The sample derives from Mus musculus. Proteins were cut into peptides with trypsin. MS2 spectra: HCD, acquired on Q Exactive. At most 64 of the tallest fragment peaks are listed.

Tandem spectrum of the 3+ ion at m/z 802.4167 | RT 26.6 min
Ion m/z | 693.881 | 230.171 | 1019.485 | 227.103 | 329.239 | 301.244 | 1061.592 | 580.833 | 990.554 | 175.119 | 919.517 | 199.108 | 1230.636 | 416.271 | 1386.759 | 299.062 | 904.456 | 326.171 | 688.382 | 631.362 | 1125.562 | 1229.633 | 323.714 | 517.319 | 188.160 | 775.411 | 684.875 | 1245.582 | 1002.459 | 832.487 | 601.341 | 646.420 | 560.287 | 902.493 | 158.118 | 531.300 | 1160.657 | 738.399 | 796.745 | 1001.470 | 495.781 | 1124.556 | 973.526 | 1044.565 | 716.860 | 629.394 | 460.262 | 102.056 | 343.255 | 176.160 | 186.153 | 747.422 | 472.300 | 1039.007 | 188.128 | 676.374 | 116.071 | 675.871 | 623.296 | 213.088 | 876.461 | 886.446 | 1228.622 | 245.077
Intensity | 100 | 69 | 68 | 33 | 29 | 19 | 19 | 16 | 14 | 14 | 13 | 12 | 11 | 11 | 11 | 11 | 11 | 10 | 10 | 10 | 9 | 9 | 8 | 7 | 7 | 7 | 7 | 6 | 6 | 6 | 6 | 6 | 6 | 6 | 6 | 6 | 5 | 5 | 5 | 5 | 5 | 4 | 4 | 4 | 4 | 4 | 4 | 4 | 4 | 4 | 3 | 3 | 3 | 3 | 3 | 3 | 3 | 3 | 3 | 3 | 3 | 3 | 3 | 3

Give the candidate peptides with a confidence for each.
(tmt)-VSTNGSEDPEVAASGENK(tmt)R (0.99)

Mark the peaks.
E immonium (102.056), y1 (175.119), internal PE-CO (199.108), internal DP (213.088), internal PE (227.103), cleaved tag (230.171), internal ED (245.077), a1 (301.244), y3 2+ (323.714), internal PEV (326.171), b1 (329.239), b2 (416.271), y6 2+ (460.262), y7 2+ (495.781), b3 (517.319), y8 2+ (531.300), y9 2+ (580.833), y3-NH3 (629.394), b4 (631.362), y3 (646.420), y11-H2O 2+ (684.875), b5 (688.382), y11 2+ (693.881), a6 (747.422), b6 (775.411), precursor-NH3 3+ (796.745), y5 (832.487), a7 (876.461), b7-H2O (886.446), y6-NH3 (902.493), b7 (904.456), y6 (919.517), y7-NH3 (973.526), y7 (990.554), b8-H2O (1001.470), b8-NH3 (1002.459), b8 (1019.485), y18 2+ (1039.007), y8-NH3 (1044.565), y8 (1061.592), y9 (1160.657), b10 (1245.582), y11 (1386.759)

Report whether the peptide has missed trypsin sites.
1, after K18.

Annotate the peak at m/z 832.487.
m/z 832.487 is y5: the last 5 residues (GENKR), charge 1+.

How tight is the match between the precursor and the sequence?
The error is +1.9 ppm, given a calculated m/z of 802.4151.

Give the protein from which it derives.
E3 ubiquitin-protein ligase Itchy (Itch, Q8C863), residues 175 to 193.